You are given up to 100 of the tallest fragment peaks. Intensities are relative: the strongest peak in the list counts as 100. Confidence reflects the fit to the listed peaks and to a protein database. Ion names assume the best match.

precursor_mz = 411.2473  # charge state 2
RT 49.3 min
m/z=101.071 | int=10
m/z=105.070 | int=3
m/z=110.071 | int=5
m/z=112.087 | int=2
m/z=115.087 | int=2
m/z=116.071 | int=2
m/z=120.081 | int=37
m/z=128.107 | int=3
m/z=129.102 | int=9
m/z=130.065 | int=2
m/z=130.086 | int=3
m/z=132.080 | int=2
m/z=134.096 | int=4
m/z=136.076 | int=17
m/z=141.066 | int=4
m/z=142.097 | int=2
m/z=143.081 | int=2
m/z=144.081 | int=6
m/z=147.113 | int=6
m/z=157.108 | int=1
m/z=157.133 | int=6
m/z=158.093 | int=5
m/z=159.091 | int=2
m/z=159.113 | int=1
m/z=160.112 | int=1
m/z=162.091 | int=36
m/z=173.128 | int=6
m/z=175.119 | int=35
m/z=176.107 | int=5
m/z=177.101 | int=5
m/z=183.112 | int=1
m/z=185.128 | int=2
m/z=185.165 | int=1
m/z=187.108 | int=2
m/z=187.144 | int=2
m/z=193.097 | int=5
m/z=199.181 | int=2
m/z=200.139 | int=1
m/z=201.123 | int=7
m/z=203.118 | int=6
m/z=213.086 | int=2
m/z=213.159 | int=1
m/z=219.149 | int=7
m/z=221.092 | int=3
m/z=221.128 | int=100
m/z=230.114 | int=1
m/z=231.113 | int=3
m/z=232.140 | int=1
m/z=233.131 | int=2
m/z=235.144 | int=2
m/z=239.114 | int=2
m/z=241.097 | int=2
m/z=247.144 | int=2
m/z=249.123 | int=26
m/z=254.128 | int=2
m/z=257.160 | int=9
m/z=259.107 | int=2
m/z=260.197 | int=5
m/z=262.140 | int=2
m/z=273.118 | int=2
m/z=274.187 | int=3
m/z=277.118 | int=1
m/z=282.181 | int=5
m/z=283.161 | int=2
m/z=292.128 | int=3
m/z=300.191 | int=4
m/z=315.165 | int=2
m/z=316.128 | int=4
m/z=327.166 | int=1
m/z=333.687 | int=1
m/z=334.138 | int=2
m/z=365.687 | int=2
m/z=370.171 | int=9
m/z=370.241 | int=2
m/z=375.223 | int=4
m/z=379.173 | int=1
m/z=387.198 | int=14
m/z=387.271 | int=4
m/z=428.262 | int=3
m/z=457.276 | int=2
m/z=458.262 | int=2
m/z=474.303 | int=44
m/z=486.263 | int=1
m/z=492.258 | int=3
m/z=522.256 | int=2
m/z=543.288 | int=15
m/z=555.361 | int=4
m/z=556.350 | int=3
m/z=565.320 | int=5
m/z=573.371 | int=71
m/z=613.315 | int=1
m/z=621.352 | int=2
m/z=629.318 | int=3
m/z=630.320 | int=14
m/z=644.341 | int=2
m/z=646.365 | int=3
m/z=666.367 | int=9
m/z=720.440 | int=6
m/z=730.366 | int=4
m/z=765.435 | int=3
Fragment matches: 175.119: y1 +R; 274.187: y2 +V; 387.271: y3 +L; 474.303: y4 +S; 573.371: y5 +V; 720.440: y6 +F; 249.123: b2 +TF; 157.108: y1-H2O; 158.093: y1-NH3; 257.160: y2-NH3; 370.241: y3-NH3; 457.276: y4-NH3; 555.361: y5-H2O; 556.350: y5-NH3; 231.113: b2-H2O; 221.128: a2; 159.113: int. VS-CO; 173.128: int. SL-CO; 183.112: int. SL-H2O; 185.165: int. LV-CO; 187.108: int. VS; 201.123: int. SL; 213.159: int. LV; 219.149: int. FV-CO; 247.144: int. FV; 282.181: int. VSL-H2O; 300.191: int. VSL; 112.087: imm. R-NH3; 120.081: imm. F
Suggested sequence: TFVSLVR, secure
Theoretical neutral mass: 820.4807 Da; Precursor error: -0.8 ppm; Share of listed intensity explained: 57%; Bonds covered: 6 of 6; Source protein: U5 small nuclear ribonucleoprotein 200 kDa helicase (Brr2, Q9VUV9); Precursor neutral mass: 820.480 Da

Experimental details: Sampled organism(s): Drosophila melanogaster. Cleavage enzyme: trypsin. Fragment spectra were generated by HCD and measured on Q Exactive.